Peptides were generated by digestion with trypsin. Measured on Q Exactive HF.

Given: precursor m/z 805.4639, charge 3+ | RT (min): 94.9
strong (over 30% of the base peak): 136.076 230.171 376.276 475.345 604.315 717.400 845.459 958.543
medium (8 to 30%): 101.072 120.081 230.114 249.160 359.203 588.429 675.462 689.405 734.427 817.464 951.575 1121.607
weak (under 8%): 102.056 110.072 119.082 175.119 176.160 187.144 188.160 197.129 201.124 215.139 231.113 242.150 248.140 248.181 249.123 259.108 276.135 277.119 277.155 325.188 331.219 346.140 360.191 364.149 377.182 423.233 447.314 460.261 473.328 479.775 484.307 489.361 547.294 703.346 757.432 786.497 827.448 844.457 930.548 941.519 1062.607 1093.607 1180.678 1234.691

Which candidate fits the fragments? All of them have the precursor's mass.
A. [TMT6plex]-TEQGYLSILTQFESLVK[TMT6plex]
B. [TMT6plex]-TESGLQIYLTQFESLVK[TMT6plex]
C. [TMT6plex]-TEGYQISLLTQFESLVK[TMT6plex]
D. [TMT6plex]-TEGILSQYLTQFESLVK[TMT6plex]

[TMT6plex]-TESGLQIYLTQFESLVK[TMT6plex] (B). How many b and y ions does each candidate match? 10 for A, 15 for B, 10 for C and 11 for D.

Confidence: high
Fragment annotation: [(101.072, "imm(Q)"), (102.056, "imm(E)"), (120.081, "imm(F)"), (136.076, "imm(Y)"), (187.144, "internal LT-CO"), (197.129, "internal LT-H2O"), (201.124, "internal SL"), (215.139, "internal LT"), (230.114, "internal TQ"), (230.171, "cleaved tag"), (242.150, "internal LQ"), (248.140, "internal QF-CO"), (249.123, "internal FE-CO"), (249.160, "internal IY-CO"), (259.108, "internal FE-H2O"), (276.135, "internal QF"), (277.119, "internal FE"), (277.155, "internal IY"), (331.219, "b1"), (346.140, "internal FES-H2O"), (364.149, "internal FES"), (376.276, "y1"), (377.182, "internal TQF"), (460.261, "b2"), (475.345, "y2"), (547.294, "b3"), (588.429, "y3"), (604.315, "b4"), (675.462, "y4"), (689.405, "a5"), (717.400, "b5"), (786.497, "y5-H2O"), (817.464, "a6"), (827.448, "b6-H2O"), (845.459, "b6"), (930.548, "a7"), (941.519, "b7-NH3"), (951.575, "y6"), (958.543, "b7"), (1062.607, "y7-NH3"), (1093.607, "a8"), (1121.607, "b8"), (1180.678, "y8"), (1234.691, "b9")]